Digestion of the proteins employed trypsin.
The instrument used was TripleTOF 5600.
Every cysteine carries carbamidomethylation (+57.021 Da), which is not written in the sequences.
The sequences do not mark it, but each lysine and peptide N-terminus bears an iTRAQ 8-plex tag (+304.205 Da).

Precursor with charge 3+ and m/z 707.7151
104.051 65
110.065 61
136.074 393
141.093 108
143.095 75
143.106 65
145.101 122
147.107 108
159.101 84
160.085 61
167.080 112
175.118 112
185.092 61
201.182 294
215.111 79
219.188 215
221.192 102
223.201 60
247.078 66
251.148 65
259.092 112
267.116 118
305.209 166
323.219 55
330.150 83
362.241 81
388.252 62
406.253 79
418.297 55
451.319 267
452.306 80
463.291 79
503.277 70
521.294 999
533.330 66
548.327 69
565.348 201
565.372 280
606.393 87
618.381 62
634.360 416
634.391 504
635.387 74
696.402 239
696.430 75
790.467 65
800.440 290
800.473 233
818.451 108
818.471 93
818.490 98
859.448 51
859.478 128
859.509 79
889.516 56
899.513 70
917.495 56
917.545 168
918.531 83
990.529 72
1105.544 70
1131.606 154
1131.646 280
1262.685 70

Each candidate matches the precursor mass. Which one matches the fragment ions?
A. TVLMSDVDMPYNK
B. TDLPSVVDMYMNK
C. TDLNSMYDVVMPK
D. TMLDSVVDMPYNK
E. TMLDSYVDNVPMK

B, which is TDLPSVVDMYMNK.

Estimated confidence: very high, 99%
Ion assignments: b2 521.294, b3 634.360, imm. Y 136.074, b5-18 800.440, y2 565.372, y1 451.319, y3 696.402, b8 1131.606, y4 859.478, int PS-18 167.080, b5 818.451, b1 406.253, y6 1105.544, b9 1262.685, b2-18 503.277, b6-18 899.513, y2-17 548.327, imm. M 104.051, a5 790.467, int PS 185.092